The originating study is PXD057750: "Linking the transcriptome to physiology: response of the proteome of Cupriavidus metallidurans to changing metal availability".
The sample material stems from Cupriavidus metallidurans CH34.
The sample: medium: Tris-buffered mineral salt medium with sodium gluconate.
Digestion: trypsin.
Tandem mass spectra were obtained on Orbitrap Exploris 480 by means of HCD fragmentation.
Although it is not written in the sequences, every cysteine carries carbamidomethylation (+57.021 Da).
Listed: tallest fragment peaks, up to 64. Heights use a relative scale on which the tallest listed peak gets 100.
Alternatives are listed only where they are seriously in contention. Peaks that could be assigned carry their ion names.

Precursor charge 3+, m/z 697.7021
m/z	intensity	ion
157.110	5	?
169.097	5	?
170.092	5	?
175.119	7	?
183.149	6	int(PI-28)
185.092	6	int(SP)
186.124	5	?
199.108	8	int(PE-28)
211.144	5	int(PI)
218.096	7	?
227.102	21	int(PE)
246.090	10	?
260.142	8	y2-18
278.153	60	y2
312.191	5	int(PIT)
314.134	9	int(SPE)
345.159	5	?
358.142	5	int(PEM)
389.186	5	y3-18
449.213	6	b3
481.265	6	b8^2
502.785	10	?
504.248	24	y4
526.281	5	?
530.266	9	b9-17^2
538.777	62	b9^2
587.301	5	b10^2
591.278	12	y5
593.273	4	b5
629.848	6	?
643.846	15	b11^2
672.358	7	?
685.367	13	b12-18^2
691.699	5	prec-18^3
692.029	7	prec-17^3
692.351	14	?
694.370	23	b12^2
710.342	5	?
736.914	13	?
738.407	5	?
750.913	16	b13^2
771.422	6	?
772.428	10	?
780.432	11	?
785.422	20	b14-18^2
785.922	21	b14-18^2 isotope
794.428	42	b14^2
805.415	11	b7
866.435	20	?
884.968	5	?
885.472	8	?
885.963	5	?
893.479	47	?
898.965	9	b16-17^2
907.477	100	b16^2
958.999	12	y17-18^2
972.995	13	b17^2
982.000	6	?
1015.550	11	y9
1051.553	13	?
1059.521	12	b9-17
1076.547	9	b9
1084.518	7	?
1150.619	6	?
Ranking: {"RYESGVLRDPITISPEMK": "99%"}
Formula: C91H151N25O29S | Calculated monoisotopic mass: 2090.0830 Da | Error: +0.7 ppm | Bond coverage: 12 of 17 | From protein: Inosine-5'-monophosphate dehydrogenase (guaB, Q1LND2) | Protein's organism: Cupriavidus metallidurans | Residues whose order the peaks leave open: R1-E3, S4-G5, V6-L7, P15-E16